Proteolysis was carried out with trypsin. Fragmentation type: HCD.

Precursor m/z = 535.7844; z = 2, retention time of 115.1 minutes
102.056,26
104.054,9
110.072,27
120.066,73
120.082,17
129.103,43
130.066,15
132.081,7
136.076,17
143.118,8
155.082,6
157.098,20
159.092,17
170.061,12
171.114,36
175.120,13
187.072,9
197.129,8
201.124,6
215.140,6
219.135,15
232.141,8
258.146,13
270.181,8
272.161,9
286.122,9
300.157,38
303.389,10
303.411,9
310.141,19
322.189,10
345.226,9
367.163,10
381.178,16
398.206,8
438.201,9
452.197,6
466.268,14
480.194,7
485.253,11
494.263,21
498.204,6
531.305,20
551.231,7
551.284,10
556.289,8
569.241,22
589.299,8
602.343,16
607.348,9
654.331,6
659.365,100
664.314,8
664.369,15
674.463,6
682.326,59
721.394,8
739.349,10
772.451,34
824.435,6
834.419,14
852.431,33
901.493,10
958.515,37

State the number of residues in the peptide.
Peptide length = 11 residues.

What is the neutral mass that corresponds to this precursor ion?
Take the m/z, subtract 1.00728, multiply what remains by 2, and you get 1069.554 Da.

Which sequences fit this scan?
MGPPDAILGVT
Confidence in the match: secure, 99%
Also possible: n/a

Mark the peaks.
102.056 y1-H2O, 104.054 imm M, 120.066 y1, 201.124 y2-H2O, 219.135 y2, 258.146 y3-H2O, 270.181 int LGV, 286.122 b3, 300.157 int DAI, 310.141 int PPD, 367.163 int GPPD, 381.178 int PPDA, 480.194 b5-H2O, 494.263 int PPDAI, 498.204 b5, 551.231 b6-H2O, 569.241 b6, 607.348 int PPDAIL, 654.331 a7, 664.314 b7-H2O, 682.326 b7, 824.435 a9, 834.419 b9-H2O, 852.431 b9

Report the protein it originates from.
Aspartate aminotransferase (Got2-RA, H5V866), residues 40 to 50; it is shared, with other genes numbering 1.

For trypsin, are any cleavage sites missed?
No, none.

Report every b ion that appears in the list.
b3, b5, b6, b7 and b9.